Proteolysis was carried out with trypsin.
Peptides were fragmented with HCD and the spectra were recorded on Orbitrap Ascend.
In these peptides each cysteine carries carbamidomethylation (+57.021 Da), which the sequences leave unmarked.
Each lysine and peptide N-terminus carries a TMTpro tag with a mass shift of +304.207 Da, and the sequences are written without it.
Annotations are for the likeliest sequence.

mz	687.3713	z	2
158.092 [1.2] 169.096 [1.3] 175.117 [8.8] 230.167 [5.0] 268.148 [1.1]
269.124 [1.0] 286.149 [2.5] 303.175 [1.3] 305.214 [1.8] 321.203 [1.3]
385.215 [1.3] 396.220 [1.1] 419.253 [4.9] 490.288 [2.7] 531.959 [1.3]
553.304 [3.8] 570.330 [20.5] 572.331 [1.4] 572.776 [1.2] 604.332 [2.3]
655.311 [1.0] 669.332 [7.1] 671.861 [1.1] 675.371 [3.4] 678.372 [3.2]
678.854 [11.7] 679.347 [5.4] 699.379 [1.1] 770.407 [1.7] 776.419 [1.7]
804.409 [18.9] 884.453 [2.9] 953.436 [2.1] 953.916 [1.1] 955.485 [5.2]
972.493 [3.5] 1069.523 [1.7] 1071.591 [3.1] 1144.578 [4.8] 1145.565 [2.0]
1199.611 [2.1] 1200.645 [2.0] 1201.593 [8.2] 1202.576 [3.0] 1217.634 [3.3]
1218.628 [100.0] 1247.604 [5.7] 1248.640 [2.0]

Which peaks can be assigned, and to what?
570.330 [y5]; 804.409 [b5]; 678.854 [precursor-17^2]; 175.117 [y1]; 955.485 [y9]; 419.253 [b1]; 553.304 [y5-17]; 972.493 [b7]; 675.371 [b4]; 678.372 [precursor-18^2]; 884.453 [y8]; 490.288 [b2]; 286.149 [y2-17]; 604.332 [b3]; 1199.611 [b9]; 305.214 [intact tag]; 776.419 [a5]; 770.407 [y7]; 303.175 [y2]; 385.215 [y3-17]; 158.092 [y1-17]; 396.220 [int. PAVQ]; 699.379 [y6]

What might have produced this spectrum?
NANAEPAVQR
P(correct): 0.99